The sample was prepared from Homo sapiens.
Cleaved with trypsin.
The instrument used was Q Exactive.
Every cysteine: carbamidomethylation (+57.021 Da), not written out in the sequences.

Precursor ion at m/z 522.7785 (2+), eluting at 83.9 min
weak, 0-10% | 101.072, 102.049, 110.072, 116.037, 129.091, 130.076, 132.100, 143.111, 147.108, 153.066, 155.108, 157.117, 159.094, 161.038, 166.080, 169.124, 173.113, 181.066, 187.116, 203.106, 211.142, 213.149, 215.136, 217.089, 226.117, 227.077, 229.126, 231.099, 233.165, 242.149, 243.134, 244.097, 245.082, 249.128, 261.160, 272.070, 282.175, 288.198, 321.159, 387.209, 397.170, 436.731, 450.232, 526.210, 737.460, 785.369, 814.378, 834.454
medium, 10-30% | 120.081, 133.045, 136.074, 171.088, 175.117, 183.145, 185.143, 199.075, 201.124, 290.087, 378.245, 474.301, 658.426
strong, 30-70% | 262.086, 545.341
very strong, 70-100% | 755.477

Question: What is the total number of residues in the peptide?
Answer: 9 residues long.

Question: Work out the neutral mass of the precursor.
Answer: The expression (m/z − 1.00728) × 2 evaluates to 1043.542 Da.

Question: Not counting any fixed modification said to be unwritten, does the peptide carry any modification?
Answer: No, none.

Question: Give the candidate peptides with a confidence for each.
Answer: CEPLASVLR
Assignment confidence: 99%

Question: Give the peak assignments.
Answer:
133.045	a1
175.117	y1
211.142	int(PL)
262.086	a2
272.070	b2-H2O
288.198	y2
378.245	y7^2
474.301	y4
545.341	y5
658.426	y6
737.460	y7-H2O
755.477	y7